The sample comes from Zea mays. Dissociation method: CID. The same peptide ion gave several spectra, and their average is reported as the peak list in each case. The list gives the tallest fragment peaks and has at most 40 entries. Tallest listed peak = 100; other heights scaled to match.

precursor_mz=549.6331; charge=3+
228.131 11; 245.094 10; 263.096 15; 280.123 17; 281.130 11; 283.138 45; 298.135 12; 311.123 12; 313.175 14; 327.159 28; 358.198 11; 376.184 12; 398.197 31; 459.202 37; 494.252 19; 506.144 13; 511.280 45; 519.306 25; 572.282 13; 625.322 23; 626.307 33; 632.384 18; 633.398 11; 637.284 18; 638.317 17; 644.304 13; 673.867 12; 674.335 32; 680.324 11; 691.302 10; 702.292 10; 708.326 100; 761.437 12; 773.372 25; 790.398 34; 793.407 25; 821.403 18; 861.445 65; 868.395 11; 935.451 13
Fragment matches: 519.306 y5, 632.384 y6, 861.445 y8, 459.202 b4, 572.282 b5, 633.398 y6+i
Proposed sequence: TVEEITLNDILSTAK
Reliability: 0.90
Modified residues: none | Calculated monoisotopic mass: 1645.8774 Da | Matched intensity: 19%